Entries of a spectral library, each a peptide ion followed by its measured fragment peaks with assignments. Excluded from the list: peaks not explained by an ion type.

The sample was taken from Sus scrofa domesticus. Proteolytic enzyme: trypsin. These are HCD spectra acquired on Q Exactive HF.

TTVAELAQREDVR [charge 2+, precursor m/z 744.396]
158.092 4 [y1-NH3]
175.119 24 [y1]
185.091 4 [b2-H2O]
203.102 4 [b2]
257.161 4 [y2-NH3]
274.187 100 [y2]
284.161 4 [b3-H2O]
389.216 2 [y3]
493.776 4 [y8 2+]
735.387 5 [p-H2O 2+]
785.395 2 [y6-NH3]
802.406 4 [y6]
856.431 3 [y7-NH3]
969.500 2 [y8-NH3]
970.519 2 [b9]
1098.555 2 [y9-NH3]
1099.572 2 [b10]
1169.590 4 [y10-NH3]
1214.602 45 [b11]
1313.658 2 [b12]
Estimated confidence: high, 99%

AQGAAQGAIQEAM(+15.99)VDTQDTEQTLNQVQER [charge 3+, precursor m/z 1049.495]
240.098 9 [b3-NH3]
257.124 23 [b3]
300.168 9 [a4]
304.162 24 [y2]
311.135 16 [b4-NH3]
328.162 24 [b4]
345.141 10 [DTQ internal]
382.172 8 [b5-NH3]
399.198 16 [b5]
414.208 8 [y3-H2O]
415.193 9 [y3-NH3]
432.220 81 [y3]
476.182 9 [QEAM(+15.99) internal]
510.232 11 [b6-NH3]
527.257 20 [b6]
531.289 50 [y4]
567.257 11 [b7-NH3]
637.303 10 [b8-H2O]
638.291 11 [b8-NH3]
655.318 24 [b8]
659.346 38 [y5]
756.369 10 [y6-NH3]
768.400 30 [b9]
773.391 100 [y6]
886.475 57 [y7]
896.462 15 [b10]
987.522 73 [y8]
1025.501 18 [b11]
1061.488 9 [y18 2+]
1096.540 16 [b12]
1098.559 20 [y9-NH3]
1115.580 51 [y9]
1227.602 8 [y10-NH3]
1243.572 12 [b13]
1244.617 39 [y10]
1328.656 8 [y11-NH3]
1345.673 29 [y11]
1442.689 8 [y12-H2O]
1443.672 13 [y12-NH3]
1460.700 40 [y12]
1588.746 12 [y13]
1689.807 12 [y14]
1804.828 14 [y15]
Estimated confidence: high, 99%

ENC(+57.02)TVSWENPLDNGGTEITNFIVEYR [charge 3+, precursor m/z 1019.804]
216.099 5 [a2]
226.082 12 [b2-H2O]
244.095 10 [b2]
274.119 8 [SW internal]
321.157 6 [y2-NH3]
326.172 20 [PLD internal]
338.182 48 [y2]
363.165 7 [TNF internal]
386.114 10 [b3-H2O]
404.123 10 [b3]
430.174 6 [WEN internal]
440.215 13 [NPLD internal]
467.225 40 [y3]
487.162 16 [b4-H2O]
505.174 7 [b4]
517.204 8 [SWEN internal]
566.294 50 [y4]
586.229 18 [b5-H2O]
587.215 7 [b5-NH3]
604.234 8 [b5]
673.262 6 [b6-H2O]
679.378 41 [y5]
826.449 30 [y6]
877.354 5 [b7]
940.490 38 [y7]
960.483 8 [y17-H2O 2+]
969.488 12 [y17 2+]
1024.514 8 [y8-NH3]
1041.538 100 [y8]
1154.625 47 [y9]
1265.648 6 [y10-H2O]
1266.647 6 [y10-NH3]
1283.675 31 [y10]
1384.709 17 [y11]
1441.741 16 [y12]
1480.734 6 [y13-H2O]
1498.758 22 [y13]
1595.777 6 [y14-NH3]
1612.806 16 [y14]
1710.805 8 [y15-NH3]
1727.825 16 [y15]
Estimated confidence: high, 99%

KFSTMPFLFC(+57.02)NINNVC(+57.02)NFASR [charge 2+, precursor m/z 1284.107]
245.128 10 [y2-NH3]
248.175 7 [a2]
262.152 7 [y2]
276.170 7 [b2]
318.145 7 [FST-H2O internal]
333.188 9 [y3]
336.155 5 [FST internal]
358.212 8 [PFL internal]
363.203 6 [b3]
480.257 8 [y4]
577.282 15 [b5-H2O]
594.297 8 [y5]
595.292 27 [b5]
754.331 21 [y6]
821.409 4 [b7-H2O]
839.412 6 [b7]
853.399 10 [y7]
952.491 9 [b8]
967.444 14 [y8]
986.962 6 [y16 2+]
1064.467 4 [y9-NH3]
1081.489 31 [y9]
1099.568 7 [b9]
1194.561 13 [y10]
1275.601 10 [p-NH3 2+]
1308.615 18 [y11]
1468.638 35 [y12]
1615.709 47 [y13]
1728.797 19 [y14]
1875.871 10 [y15]
1955.883 9 [b16-H2O]
1972.934 100 [y16]
Estimated confidence: high, 99%

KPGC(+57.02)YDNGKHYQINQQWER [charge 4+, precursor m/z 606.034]
175.119 44 [y1]
226.155 12 [b2]
301.131 14 [HY internal]
304.162 32 [y2]
443.209 9 [b4]
473.214 12 [y3-NH3]
490.242 100 [y3]
570.260 19 [b10-H2O 2+]
593.202 14 [PGC(+57.02)YD internal]
601.274 27 [y4-NH3]
618.300 59 [y4]
652.283 15 [b11-NH3 2+]
660.789 28 [b11 2+]
715.818 12 [b12-H2O 2+]
716.315 24 [b12-NH3 2+]
721.299 18 [b6]
724.824 41 [b12 2+]
729.330 35 [y5-NH3]
746.361 40 [y5]
781.365 16 [b13 2+]
781.863 20 [b13 2+ iso1]
829.872 13 [b14-NH3 2+]
838.388 16 [b14 2+]
860.402 48 [y6]
973.488 23 [y7]
1020.454 15 [b9]
Estimated confidence: high, 99%

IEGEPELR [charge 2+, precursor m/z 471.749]
70.066 11 [imm P]
84.045 5 [imm E-H2O]
86.097 100 [imm L/I]
102.055 9 [imm E]
112.087 1 [imm R-NH3]
158.093 1 [y1-NH3]
169.061 1 [EG-H2O internal]
175.119 10 [y1]
187.072 2 [EG internal]
199.109 1 [EP-CO internal]
215.139 28 [a2]
227.102 3 [EP internal]
243.134 13 [b2]
257.653 3 [y4 2+]
271.176 1 [y2-NH3]
288.203 12 [y2]
298.104 1 [EGE-H2O internal]
300.156 5 [b3]
316.115 1 [EGE internal]
417.247 1 [y3]
497.275 3 [y4-NH3]
514.299 19 [y4]
700.362 22 [y6]
811.387 1 [y7-H2O]
829.405 8 [y7]
Estimated confidence: high, 99%